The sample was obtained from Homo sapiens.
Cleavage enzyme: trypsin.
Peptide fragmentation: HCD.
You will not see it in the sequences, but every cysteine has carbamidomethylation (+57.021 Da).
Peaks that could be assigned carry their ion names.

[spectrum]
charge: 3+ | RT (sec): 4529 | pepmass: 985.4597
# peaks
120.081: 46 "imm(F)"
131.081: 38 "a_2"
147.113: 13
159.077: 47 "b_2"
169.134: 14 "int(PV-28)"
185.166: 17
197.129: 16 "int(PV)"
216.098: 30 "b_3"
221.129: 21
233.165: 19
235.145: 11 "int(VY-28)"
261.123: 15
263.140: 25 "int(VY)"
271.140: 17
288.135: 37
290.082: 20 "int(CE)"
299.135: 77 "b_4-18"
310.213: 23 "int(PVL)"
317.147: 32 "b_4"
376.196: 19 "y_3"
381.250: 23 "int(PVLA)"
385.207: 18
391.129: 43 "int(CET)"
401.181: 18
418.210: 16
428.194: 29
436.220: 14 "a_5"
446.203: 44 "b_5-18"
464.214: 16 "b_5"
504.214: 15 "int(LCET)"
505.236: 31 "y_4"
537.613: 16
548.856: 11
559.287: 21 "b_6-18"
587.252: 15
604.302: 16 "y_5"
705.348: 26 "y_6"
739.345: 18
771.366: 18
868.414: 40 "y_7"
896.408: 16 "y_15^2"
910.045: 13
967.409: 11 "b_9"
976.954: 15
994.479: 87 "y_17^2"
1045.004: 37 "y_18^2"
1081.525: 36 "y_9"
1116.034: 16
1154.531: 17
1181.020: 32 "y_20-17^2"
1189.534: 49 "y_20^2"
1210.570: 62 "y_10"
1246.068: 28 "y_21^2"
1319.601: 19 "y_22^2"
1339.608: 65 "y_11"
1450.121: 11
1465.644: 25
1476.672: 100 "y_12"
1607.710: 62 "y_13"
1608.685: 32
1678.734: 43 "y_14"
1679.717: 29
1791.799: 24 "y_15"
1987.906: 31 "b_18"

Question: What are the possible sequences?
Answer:
1. SAGTFLCETPVLAMHEENVYTVESNR [near certain]